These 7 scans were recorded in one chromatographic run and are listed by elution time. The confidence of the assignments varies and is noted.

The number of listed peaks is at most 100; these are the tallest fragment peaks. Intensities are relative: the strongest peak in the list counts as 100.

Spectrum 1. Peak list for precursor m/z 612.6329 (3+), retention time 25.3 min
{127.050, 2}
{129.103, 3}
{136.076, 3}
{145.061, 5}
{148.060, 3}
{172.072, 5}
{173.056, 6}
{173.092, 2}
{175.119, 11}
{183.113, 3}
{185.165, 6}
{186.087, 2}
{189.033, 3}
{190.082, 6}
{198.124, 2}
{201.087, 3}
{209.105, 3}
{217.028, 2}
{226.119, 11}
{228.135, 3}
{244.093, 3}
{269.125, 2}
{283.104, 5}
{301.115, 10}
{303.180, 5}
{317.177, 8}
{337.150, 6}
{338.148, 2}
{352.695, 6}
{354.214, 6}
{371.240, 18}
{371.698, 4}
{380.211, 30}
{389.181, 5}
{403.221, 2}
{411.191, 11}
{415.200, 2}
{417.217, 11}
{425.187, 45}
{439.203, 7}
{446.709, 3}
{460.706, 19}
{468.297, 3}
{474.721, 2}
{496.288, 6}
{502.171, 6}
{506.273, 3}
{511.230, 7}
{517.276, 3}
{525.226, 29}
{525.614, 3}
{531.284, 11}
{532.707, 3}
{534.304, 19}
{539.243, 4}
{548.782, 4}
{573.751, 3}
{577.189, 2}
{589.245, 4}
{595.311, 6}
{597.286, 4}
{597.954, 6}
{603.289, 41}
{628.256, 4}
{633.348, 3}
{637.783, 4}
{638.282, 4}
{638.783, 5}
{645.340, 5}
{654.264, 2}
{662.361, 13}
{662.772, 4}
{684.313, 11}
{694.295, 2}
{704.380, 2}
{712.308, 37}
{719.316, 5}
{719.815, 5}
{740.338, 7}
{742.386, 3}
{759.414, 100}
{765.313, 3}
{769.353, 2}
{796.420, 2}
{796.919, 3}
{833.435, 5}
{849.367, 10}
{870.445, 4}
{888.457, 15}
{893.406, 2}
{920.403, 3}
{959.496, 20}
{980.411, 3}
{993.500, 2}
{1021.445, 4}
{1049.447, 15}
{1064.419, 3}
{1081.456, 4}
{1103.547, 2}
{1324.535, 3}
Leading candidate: M[+15.9949]D[-18.0106]ERPIHAEPQYPVR
Conf.: 80%
Lower-ranked matches: M[+15.9949]DE[-18.0106]RPIHAEPQYPVR [5%]
The peaks do not settle the modification site.
Peak identities for the first candidate: {"759.414": "y_6", "380.211": "y_6++", "959.496": "y_8", "534.304": "y_4", "371.240": "y_3", "888.457": "y_7", "662.361": "y_5", "531.284": "y_13+++", "175.119": "y_1", "439.203": "b_7++", "740.338": "b_6", "354.214": "y_3-NH3", "496.288": "int. ERPI", "645.340": "y_5-NH3", "389.181": "int. PQY", "548.782": "y_9++", "539.243": "b_9++", "371.698": "y_6-NH3++", "870.445": "y_7-H2O", "742.386": "y_6-NH3", "136.076": "immonium Y", "517.276": "y_4-NH3", "796.919": "y_13++ isotope", "796.420": "y_13++", "338.148": "int. HAE", "474.721": "b_8++"}

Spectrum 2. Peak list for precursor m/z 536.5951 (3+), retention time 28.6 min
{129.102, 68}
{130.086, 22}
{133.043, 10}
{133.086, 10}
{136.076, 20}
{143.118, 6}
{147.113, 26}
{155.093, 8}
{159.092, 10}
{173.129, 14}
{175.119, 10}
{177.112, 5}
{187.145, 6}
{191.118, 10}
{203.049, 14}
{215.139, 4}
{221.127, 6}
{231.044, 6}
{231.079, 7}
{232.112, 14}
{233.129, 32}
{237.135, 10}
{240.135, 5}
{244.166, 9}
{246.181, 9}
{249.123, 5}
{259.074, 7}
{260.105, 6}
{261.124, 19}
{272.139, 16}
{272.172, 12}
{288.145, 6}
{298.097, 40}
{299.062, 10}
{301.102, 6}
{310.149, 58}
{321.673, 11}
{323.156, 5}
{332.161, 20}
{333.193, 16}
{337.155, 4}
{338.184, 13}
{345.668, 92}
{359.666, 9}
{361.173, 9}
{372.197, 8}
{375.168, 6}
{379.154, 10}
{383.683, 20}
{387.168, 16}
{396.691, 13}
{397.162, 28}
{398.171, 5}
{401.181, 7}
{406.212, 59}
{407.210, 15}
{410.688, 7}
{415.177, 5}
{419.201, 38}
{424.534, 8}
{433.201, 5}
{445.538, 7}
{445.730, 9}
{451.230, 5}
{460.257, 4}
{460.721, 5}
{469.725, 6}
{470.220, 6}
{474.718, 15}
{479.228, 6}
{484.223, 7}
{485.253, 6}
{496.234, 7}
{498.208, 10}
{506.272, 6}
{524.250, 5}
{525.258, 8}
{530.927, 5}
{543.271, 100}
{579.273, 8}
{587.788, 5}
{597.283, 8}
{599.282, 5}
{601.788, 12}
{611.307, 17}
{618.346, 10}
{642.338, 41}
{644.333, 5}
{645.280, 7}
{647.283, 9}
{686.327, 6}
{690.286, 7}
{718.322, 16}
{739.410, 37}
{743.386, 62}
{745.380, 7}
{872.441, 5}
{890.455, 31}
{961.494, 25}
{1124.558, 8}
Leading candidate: M[+15.9949]E[-18.0106]KPYAFTVHC[+57.0215]VK
Conf.: 90%
Cleavages seen: 11 of 12
Order not shown by the fragments: M1-E2
Peak identities: {"543.271": "y_4", "129.102": "y_1-H2O", "743.386": "y_6", "406.212": "y_3", "642.338": "y_5", "890.455": "y_7", "397.162": "int. VHC[+57.0215]", "147.113": "y_1", "961.494": "y_8", "130.086": "y_1-NH3", "136.076": "immonium Y", "332.161": "int. PYA", "611.307": "y_10++", "718.322": "b_6", "387.168": "b_3", "272.139": "y_4++", "474.718": "b_8-H2O++", "338.184": "int. TVH", "601.788": "b_10++", "321.673": "y_5++", "133.043": "immonium C(cam)", "246.181": "y_2", "647.283": "b_5", "445.730": "y_7++", "359.666": "b_6++", "1124.558": "y_9", "525.258": "y_4-H2O", "372.197": "y_6++", "484.223": "b_4", "231.079": "a_2", "259.074": "b_2", "496.234": "int. VHC[+57.0215]V", "479.228": "int. PYAF", "485.253": "int. FTVH", "433.201": "b_7++", "524.250": "b_9-H2O++", "872.441": "y_7-H2O", "460.257": "int. KPYA"}

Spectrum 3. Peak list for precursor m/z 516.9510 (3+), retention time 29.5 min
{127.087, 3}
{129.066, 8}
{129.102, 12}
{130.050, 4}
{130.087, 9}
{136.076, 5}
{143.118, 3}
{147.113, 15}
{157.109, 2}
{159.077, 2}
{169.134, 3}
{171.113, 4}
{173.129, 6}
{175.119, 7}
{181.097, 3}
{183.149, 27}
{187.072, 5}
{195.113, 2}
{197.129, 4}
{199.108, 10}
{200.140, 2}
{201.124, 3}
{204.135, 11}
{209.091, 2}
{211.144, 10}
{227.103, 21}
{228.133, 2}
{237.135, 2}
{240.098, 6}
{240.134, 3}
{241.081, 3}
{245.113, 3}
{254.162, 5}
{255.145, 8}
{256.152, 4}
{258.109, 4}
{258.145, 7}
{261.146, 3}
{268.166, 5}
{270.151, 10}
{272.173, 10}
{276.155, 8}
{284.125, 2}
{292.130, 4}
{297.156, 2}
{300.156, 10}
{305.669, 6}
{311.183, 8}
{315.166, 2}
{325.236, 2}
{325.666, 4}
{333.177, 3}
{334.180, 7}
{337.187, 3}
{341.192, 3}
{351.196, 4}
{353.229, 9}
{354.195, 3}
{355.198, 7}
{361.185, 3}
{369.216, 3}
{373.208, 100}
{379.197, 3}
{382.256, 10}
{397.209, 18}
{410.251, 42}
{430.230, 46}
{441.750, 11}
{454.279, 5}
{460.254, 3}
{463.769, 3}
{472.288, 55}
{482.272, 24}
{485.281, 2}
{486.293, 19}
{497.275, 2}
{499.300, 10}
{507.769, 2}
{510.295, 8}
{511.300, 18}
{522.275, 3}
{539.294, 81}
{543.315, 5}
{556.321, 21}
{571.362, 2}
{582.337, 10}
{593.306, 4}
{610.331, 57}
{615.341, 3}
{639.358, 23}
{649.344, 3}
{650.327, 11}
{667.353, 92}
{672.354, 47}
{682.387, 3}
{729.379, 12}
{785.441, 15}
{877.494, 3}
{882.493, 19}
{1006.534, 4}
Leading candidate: [+57.0215]-RPVEQPLGEIPEK
Conf.: 50%
Lower-ranked matches: RPVE[+57.0215]QPLGEIPEK [15%]
The peaks do not settle the modification site.
Peak identities for the first candidate: {"373.208": "y_3", "667.353": "b_5", "539.294": "b_4", "672.354": "y_6", "410.251": "b_3", "183.149": "int. PL-CO", "639.358": "a_5", "227.103": "int. PE", "486.293": "y_4", "882.493": "y_8", "511.300": "a_4", "397.209": "int. PLGE", "147.113": "y_1", "785.441": "y_7", "129.102": "y_1-H2O", "441.750": "y_8++", "650.327": "b_5-NH3", "199.108": "int. PE-CO", "270.151": "b_4++", "300.156": "int. LGE", "211.144": "int. PL", "382.256": "a_3", "130.087": "y_1-NH3", "510.295": "int. PLGEI", "311.183": "b_2", "276.155": "y_2", "355.198": "y_3-H2O", "258.145": "y_2-H2O", "334.180": "b_5++", "240.098": "int. EQ-H2O", "187.072": "int. GE", "268.166": "int. PLG", "197.129": "int. PV", "325.666": "b_5-NH3++", "171.113": "int. LG", "258.109": "int. EQ", "261.146": "b_4-H2O++", "143.118": "int. LG-CO", "877.494": "b_7", "615.341": "y_5", "169.134": "int. PV-CO", "649.344": "b_5-H2O", "159.077": "int. GE-CO", "209.091": "int. PE-H2O"}

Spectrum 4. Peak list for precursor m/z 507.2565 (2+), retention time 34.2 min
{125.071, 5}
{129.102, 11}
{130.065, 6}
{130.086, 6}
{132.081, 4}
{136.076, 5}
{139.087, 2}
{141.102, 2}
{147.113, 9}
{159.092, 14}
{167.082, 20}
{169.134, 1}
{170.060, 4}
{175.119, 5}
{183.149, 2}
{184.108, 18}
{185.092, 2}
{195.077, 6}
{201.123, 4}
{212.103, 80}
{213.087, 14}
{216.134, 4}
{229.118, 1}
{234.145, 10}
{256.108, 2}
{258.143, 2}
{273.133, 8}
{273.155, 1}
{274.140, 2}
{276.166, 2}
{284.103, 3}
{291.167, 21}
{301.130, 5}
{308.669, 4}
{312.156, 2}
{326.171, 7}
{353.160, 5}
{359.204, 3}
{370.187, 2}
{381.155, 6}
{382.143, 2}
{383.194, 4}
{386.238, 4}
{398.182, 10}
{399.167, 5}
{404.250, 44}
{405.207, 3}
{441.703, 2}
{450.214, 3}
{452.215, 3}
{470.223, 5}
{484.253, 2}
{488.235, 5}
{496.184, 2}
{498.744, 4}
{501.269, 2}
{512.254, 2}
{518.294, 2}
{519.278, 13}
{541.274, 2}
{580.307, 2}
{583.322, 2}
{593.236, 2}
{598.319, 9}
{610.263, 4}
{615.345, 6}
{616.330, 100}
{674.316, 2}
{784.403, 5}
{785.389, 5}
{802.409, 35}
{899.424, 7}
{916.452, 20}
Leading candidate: PNWPDLGSK
Conf.: 99%
Cleavages seen: 8 of 8
Order not shown by the fragments: none
Peak identities: {"616.330": "y_6", "212.103": "b_2", "404.250": "y_4", "802.409": "y_7", "291.167": "y_3", "916.452": "y_8", "184.108": "a_2", "159.092": "immonium W", "213.087": "int. PD", "519.278": "y_5", "129.102": "y_1-H2O", "398.182": "b_3", "234.145": "y_2", "147.113": "y_1", "598.319": "y_6-H2O", "273.133": "int. NW-CO", "899.424": "y_8-NH3", "326.171": "int. PDL", "381.155": "b_3-NH3", "195.077": "b_2-NH3", "130.086": "y_1-NH3", "784.403": "y_7-H2O", "785.389": "y_7-NH3", "301.130": "int. NW", "399.167": "int. WPD", "470.223": "int. PDLGS", "201.123": "int. DL-CO", "308.669": "y_6++", "383.194": "int. PDLG", "386.238": "y_4-H2O", "498.744": "prec-NH3++", "216.134": "y_2-H2O", "610.263": "b_5", "450.214": "y_8-NH3++", "185.092": "int. PD-CO", "370.187": "a_3", "512.254": "int. WPDL", "593.236": "b_5-NH3", "258.143": "int. LGS", "274.140": "y_3-NH3", "501.269": "y_5-H2O", "229.118": "int. DL", "273.155": "y_3-H2O"}

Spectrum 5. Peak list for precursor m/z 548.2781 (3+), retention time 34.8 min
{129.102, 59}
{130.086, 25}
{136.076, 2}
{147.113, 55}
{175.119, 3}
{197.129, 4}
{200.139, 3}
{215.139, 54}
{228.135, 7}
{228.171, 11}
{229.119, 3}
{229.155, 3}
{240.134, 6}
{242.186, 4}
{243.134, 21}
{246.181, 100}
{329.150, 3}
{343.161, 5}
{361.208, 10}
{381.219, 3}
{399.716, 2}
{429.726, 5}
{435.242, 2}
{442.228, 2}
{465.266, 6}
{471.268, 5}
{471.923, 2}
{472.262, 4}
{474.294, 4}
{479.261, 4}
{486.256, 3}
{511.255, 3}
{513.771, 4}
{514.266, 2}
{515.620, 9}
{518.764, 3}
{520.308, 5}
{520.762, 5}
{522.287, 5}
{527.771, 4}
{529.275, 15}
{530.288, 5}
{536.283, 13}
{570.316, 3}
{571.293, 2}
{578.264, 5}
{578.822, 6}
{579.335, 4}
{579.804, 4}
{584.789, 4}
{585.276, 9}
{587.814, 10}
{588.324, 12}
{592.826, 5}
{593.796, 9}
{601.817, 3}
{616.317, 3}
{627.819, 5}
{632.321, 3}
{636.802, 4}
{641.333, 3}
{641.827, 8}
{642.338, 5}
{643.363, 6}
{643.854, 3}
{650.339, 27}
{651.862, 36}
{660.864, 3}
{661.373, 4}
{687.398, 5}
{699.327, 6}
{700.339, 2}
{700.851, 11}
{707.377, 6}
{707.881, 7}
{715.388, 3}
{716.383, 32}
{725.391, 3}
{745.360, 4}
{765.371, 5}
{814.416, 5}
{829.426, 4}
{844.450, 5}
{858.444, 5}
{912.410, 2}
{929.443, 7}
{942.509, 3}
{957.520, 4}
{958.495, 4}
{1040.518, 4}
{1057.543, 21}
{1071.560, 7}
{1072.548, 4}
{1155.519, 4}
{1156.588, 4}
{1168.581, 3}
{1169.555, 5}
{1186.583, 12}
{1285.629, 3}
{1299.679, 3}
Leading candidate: LEKDRFS[+79.9663]VNLDVK
Conf.: 95%
Cleavages seen: 9 of 12
Order not shown by the fragments: R5-S7, V8-N9
Peak identities: {"246.181": "y_2", "129.102": "y_1-H2O", "147.113": "y_1", "215.139": "a_2", "651.862": "y_11-H3PO4++", "716.383": "y_12-H3PO4++", "650.339": "b_11-H3PO4++", "130.086": "y_1-NH3", "243.134": "b_2", "529.275": "int. EKDR", "536.283": "b_9-H3PO4++", "228.171": "y_2-H2O", "700.851": "y_11++", "361.208": "y_3", "587.814": "y_10-H3PO4++", "585.276": "b_9++", "515.620": "prec-H3PO4+++", "228.135": "int. NL", "1071.560": "b_9-H3PO4", "699.327": "b_11++", "687.398": "y_6", "429.726": "b_7-H3PO4++", "592.826": "b_10-H3PO4++", "858.444": "b_7-H3PO4", "343.161": "int. NLD", "765.371": "y_12++", "957.520": "b_8-H3PO4", "636.802": "y_10++", "479.261": "b_8-H3PO4++", "474.294": "y_4", "200.139": "int. NL-CO", "229.155": "y_2-NH3", "229.119": "int. LD", "486.256": "b_4", "1299.679": "b_11-H3PO4", "442.228": "int. VNLD"}

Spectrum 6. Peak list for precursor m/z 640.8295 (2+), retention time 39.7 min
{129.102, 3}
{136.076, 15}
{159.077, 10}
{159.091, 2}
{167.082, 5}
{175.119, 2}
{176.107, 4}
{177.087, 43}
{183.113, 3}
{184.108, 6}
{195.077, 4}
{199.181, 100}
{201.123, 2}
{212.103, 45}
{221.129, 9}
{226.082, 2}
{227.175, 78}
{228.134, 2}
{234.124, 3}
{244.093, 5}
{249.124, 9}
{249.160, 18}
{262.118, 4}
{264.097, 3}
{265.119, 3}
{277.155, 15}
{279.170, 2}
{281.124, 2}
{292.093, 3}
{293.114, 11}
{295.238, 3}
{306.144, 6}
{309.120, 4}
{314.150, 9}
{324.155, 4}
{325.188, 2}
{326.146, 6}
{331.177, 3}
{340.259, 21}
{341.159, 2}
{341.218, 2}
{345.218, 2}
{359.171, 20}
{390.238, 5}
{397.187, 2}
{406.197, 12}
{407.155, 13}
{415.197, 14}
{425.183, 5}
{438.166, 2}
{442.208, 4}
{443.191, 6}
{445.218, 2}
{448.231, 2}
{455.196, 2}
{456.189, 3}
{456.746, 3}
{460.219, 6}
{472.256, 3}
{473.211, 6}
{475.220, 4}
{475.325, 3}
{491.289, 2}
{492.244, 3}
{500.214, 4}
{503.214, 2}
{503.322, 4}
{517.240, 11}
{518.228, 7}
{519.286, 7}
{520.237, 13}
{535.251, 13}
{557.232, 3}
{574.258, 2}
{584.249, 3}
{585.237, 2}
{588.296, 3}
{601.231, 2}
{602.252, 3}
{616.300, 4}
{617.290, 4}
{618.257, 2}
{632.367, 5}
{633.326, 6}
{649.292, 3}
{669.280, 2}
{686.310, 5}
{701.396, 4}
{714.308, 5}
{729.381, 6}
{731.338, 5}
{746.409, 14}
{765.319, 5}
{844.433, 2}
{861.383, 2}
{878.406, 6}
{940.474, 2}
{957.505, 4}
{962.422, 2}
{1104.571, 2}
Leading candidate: IILYENPNFTG
Conf.: 99%
Cleavages seen: 7 of 10
Order not shown by the fragments: P7-N8, T10-G11
Peak identities: {"199.181": "a_2", "227.175": "b_2", "212.103": "int. NP", "177.087": "y_2", "340.259": "b_3", "359.171": "int. PNF", "249.160": "int. LY-CO", "277.155": "int. LY", "136.076": "immonium Y", "746.409": "b_6", "407.155": "int. YEN", "520.237": "int. LYEN", "535.251": "y_5", "406.197": "int. LYE", "293.114": "int. YE", "517.240": "y_5-H2O", "159.077": "y_2-H2O", "249.124": "int. FT", "221.129": "int. FT-CO", "518.228": "y_5-NH3", "326.146": "int. NPN", "306.144": "y_3-H2O", "729.381": "b_6-NH3", "460.219": "int. PNFT", "184.108": "int. NP-CO", "473.211": "int. NPNF", "632.367": "b_5", "244.093": "int. EN", "390.238": "int. ILY", "957.505": "b_8", "503.322": "b_4", "324.155": "y_3", "262.118": "int. NF", "475.325": "a_4", "234.124": "int. NF-CO", "649.292": "y_6", "265.119": "int. YE-CO", "940.474": "b_8-NH3", "226.082": "int. EN-H2O", "1104.571": "b_9"}

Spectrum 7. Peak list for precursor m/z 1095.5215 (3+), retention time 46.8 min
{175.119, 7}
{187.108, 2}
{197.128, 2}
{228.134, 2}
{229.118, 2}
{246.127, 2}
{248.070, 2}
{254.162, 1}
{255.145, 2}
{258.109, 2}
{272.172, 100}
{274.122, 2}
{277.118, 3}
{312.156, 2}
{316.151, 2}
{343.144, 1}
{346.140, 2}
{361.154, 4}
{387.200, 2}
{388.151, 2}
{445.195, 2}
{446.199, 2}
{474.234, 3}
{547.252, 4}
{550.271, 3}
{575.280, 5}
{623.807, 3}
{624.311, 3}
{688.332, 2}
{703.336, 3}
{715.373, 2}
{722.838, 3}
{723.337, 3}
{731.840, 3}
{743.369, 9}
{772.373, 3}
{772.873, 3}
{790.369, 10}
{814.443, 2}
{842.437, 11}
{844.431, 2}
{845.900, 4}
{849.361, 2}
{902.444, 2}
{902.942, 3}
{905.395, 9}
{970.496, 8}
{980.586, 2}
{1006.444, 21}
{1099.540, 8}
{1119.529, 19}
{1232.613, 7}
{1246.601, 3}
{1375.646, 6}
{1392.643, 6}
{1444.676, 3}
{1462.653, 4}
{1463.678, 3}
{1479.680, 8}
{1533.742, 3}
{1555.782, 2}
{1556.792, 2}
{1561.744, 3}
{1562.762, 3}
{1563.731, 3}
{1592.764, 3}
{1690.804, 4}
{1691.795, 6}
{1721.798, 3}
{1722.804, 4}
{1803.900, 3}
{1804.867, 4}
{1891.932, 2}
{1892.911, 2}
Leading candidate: SSN[+0.9840]RTPVVQEFESVELSC[+57.0215]IITDSQTSDPR as its M+2 isotope
Conf.: 90%
Cleavages seen: 24 of 28
Order not shown by the fragments: S1-R4, P6-V7
Peak identities: {"272.172": "y_2", "1006.444": "y_9", "1119.529": "y_10", "842.437": "b_8", "790.369": "y_7", "743.369": "b_7", "905.395": "y_8", "1099.540": "b_10", "1479.680": "y_13", "970.496": "b_9", "1232.613": "y_11", "175.119": "y_1", "1375.646": "b_12", "1392.643": "y_12", "1691.795": "b_15 isotope", "575.280": "y_5", "1690.804": "b_15", "845.900": "b_15++", "1722.804": "y_15 isotope", "361.154": "int. LSC[+57.0215]", "547.252": "b_5", "550.271": "b_10++", "723.337": "b_13-NH3++", "772.873": "b_14-NH3++", "722.838": "b_13-H2O++", "474.234": "y_4", "1721.798": "y_15", "1246.601": "b_11", "731.840": "b_13++", "1561.744": "b_14", "902.942": "b_16++ isotope", "703.336": "y_6", "624.311": "b_11++ isotope", "277.118": "int. EF", "1803.900": "b_16", "1444.676": "b_13-H2O", "1592.764": "y_14", "623.807": "b_11++", "248.070": "int. SC[+57.0215]", "688.332": "b_12++", "258.109": "int. QE", "255.145": "y_2-NH3", "187.108": "int. SV", "387.200": "y_3", "715.373": "a_7", "902.444": "b_16++", "246.127": "int. C[+57.0215]I-CO", "316.151": "int. ESV", "228.134": "int. VQ", "446.199": "b_4", "445.195": "int. ESVE", "197.128": "int. PV", "814.443": "a_8", "274.122": "int. C[+57.0215]I", "229.118": "int. VE", "254.162": "y_2-H2O", "343.144": "int. LSC[+57.0215]-H2O"}

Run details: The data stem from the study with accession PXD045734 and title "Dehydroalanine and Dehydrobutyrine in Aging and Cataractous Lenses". Source organism: Homo sapiens. The study quantifies dehydroalanine and dehydrobutyrine modifications on human lens proteins as a function of donor age and age-related nuclear cataract. Lenses from donors of different age groups, with or without cataract, were dissected into regions and fractionated by solubility before label-free proteomics. Protease for the digest: trypsin. Acquisition details: instrument Q Exactive, fragmentation HCD.